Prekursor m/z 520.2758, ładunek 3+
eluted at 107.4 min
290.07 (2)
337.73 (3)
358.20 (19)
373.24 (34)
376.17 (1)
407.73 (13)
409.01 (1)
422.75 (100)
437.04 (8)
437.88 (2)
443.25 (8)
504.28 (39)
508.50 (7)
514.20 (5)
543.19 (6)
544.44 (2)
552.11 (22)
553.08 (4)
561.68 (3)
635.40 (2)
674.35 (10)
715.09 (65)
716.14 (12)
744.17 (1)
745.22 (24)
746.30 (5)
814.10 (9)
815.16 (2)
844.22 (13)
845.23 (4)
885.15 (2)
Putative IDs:
1) [TMT6plex]-TLVMAVYDFDR: 99%
Modifications: a TMT 6/10/11-plex tag on the N-terminus | Formula: C68[13C]4H112N15[15N]O20S | Precursor error: -0.5 ppm | From protein: Synaptotagmin-1 (Syt1, P46096) | Position in protein: 223-233 | Measured neutral mass: 1557.806 Da
Fragment annotation:
437.04  y_3 +FDR
552.11  y_4 +D
715.09  y_5 +Y
358.20  y_5²⁺
814.10  y_6 +V
407.73  y_6²⁺
885.15  y_7 +A
443.25  y_7²⁺
508.50  y_8²⁺ +M
543.19  b_3 +[TMT6plex]-TLV
674.35  b_4 +M
745.22  b_5 +A
373.24  b_5²⁺
844.22  b_6 +V
422.75  b_6²⁺
504.28  b_7²⁺ +Y
561.68  b_8²⁺ +D
635.40  b_9²⁺ +F
514.20  precursor-H2O³⁺
437.88  y_3 13C
553.08  y_4 13C
716.14  y_5 13C
746.30  b_5 13C
815.16  y_6 13C
845.23  b_6 13C

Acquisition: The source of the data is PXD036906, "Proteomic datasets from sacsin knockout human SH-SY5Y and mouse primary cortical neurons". Biological source: Mus musculus. Digestion was done with trypsin. Fragmentation was carried out by CID. Expect fragment mass errors of up to 0.5 m/z.